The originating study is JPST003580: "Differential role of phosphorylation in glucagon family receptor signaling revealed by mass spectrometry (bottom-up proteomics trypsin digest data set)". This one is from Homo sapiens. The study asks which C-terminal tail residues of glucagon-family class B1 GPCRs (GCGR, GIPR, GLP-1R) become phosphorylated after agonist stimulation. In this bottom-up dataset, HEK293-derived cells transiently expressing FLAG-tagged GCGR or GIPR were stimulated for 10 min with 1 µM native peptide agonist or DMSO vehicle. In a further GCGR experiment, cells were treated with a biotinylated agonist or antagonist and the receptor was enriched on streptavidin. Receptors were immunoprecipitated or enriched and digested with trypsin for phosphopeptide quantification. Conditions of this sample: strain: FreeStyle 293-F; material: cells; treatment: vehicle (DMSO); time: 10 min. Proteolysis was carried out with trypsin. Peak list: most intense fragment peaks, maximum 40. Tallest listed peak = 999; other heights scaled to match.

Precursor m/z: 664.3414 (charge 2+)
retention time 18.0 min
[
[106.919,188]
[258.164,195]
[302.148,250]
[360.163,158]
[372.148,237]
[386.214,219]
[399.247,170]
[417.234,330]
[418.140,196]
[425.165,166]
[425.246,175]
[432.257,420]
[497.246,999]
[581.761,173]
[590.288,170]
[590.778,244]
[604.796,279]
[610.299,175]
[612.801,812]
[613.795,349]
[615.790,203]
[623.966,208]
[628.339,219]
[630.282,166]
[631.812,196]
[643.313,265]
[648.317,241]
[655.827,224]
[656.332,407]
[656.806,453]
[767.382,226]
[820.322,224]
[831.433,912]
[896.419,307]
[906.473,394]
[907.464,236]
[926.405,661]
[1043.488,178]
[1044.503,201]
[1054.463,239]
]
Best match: (cam)-RAPDQAAEIGSR [very low]
Precursor neutral mass: 1326.668 Da
Annotation: 302.148 [y3-NH3], 432.257 [y4], 497.246 [b4], 655.827 [p-NH3++], 767.382 [b7], 831.433 [y8], 896.419 [b8]